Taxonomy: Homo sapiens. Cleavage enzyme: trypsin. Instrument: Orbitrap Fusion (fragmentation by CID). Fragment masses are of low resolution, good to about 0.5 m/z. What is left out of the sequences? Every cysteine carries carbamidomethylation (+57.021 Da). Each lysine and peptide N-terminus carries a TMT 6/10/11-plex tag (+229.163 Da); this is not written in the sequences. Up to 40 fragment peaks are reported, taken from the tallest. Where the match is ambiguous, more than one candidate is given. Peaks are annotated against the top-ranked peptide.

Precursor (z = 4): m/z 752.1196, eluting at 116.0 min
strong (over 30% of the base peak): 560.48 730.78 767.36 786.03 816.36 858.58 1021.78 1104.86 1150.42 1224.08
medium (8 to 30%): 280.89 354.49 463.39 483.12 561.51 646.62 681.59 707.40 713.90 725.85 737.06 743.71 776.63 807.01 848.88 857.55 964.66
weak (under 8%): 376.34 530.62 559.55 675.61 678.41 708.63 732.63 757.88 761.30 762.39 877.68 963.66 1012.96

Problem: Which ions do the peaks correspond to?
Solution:
280.89: y3^2
354.49: y4^2
376.34: y1
463.39: y2
483.12: y6^2
530.62: b2
560.48: y3
561.51: y3 isotope
646.62: y9^2
681.59: b14^3
707.40: y4 or y15^3
713.90: b15^3
725.85: b9^2
767.36: b16^3
776.63: b10^2
816.36: b17^3
848.88: b18^3 or b11-H2O^2
877.68: b19^3
964.66: y6
1021.78: b14^2
1150.42: b16^2

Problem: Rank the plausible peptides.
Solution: YHPFLYDRETYPDDPCFPSK (prob. 0.99)

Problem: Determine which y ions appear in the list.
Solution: y1, y2, y3, y4, y6 and y9.